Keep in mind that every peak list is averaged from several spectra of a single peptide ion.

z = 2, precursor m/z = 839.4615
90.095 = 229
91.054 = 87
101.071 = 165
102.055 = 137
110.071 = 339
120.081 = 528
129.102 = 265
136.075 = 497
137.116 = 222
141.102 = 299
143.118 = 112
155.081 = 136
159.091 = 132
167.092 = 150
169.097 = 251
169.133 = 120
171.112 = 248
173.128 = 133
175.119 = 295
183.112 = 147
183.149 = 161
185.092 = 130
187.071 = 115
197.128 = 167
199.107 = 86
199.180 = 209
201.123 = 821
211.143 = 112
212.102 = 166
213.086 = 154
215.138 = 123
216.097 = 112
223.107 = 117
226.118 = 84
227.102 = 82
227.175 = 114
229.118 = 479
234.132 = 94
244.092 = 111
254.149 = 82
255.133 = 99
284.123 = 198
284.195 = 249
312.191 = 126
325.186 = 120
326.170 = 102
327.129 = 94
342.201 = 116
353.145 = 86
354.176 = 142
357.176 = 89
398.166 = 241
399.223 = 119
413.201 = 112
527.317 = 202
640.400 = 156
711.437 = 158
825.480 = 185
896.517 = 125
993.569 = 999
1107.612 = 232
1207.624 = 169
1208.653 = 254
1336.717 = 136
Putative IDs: {"DLLGATNPANALAGTLR[Label:13C(6)15N(4)]": 0.99}
Calculated mass: 1676.9085 Da | Explained intensity: 35% | Backbone bonds with an ion: 11 of 16 | Protein match: Nucleoside diphosphate kinase (ndk, P0A763) | Species: Escherichia coli
Ions assigned: y(5) = 527.32, y(6) +L = 640.40, y(7) +A = 711.44, y(8) +N = 825.48, y(9) +A = 896.52, y(10) +P = 993.57, y(11) +N = 1107.61, y(12) +T = 1208.65, y(14) +GA = 1336.72, b(2) +DL = 229.12, b(3) +L = 342.20, b(4) +G = 399.22, a(2) = 201.12, int. LLG = 284.20, int. PANA = 354.18

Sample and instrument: Species of origin: Escherichia coli. For these spectra the fragmentation method was HCD.